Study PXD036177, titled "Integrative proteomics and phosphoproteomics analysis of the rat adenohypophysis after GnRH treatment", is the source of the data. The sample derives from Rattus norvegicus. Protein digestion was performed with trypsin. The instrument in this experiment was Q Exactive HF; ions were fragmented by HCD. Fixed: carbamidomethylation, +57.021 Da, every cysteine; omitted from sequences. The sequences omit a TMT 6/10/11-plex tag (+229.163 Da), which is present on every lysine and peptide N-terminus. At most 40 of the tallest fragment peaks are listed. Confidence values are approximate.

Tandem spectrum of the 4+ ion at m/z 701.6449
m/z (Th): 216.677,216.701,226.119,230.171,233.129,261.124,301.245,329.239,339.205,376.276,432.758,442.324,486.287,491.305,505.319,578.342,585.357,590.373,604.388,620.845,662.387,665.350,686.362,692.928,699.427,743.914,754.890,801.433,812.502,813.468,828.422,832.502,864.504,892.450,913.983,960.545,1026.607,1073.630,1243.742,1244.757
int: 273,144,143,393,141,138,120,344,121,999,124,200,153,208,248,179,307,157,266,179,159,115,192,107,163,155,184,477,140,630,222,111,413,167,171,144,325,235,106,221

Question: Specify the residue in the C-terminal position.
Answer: Lysine, i.e. K.

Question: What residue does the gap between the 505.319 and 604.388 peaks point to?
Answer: Gap of 99.069 observed, consistent with residue mass 99.068 for valine (V).

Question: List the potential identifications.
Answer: LDKEPNPAYDPQLPYVEK (confidence 0.99)

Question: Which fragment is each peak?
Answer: 230.171 (cleaved tag), 339.205 (internal PQL), 376.276 (y1), 432.758 (y5^2), 505.319 (y2), 578.342 (b6^2), 604.388 (y3), 662.387 (b8^2), 743.914 (b9^2), 801.433 (b10^2), 864.504 (y5), 913.983 (b12^2)
Another precursor seems to contribute: VIQEIVDK [z=2] - 442.324 (b2), 491.305 (y2), 590.373 (y3), 699.427 (b4), 832.502 (y5), 1026.607 (b7)